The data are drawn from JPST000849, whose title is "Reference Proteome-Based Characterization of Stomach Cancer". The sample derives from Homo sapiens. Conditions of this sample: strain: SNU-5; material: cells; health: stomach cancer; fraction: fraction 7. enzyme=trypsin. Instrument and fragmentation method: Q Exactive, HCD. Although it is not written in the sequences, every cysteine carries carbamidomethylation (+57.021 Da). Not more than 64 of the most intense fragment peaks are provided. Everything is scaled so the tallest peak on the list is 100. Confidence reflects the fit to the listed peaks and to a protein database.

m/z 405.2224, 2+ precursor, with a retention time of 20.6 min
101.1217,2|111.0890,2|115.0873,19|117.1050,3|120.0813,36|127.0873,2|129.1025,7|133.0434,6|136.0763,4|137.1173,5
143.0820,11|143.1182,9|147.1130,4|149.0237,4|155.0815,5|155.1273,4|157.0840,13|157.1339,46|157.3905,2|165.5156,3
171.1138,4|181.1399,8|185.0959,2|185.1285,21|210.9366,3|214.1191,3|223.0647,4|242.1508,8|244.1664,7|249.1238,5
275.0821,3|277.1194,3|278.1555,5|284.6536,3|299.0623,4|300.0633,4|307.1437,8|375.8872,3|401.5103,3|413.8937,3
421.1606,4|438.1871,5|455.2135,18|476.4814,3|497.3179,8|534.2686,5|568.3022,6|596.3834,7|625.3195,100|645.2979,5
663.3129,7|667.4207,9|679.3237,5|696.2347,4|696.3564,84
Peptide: IAGLCNR[Label:13C(6)]
Probability: 98%
Modified residues: a heavy SILAC label on R7 | Formula: C26[13C]6H58N12O10S | Monoisotopic mass: 808.4321 Da | Mass error: -2.3 ppm | Share of listed intensity explained: 59% | Bond coverage: 5 of 6 | Measured neutral mass: 808.430 Da
Peak annotations: 133.0434 [imm C(cam)]; 143.1182 [int GL-CO]; 157.1339 [a2]; 171.1138 [int GL]; 181.1399 [y1]; 185.1285 [b2]; 242.1508 [b3]; 275.0821 [int CN]; 278.1555 [y2-NH3]; 284.6536 [y4++]; 438.1871 [y3-NH3]; 455.2135 [y3]; 568.3022 [y4]; 625.3195 [y5]; 679.3237 [y6-NH3]; 696.3564 [y6]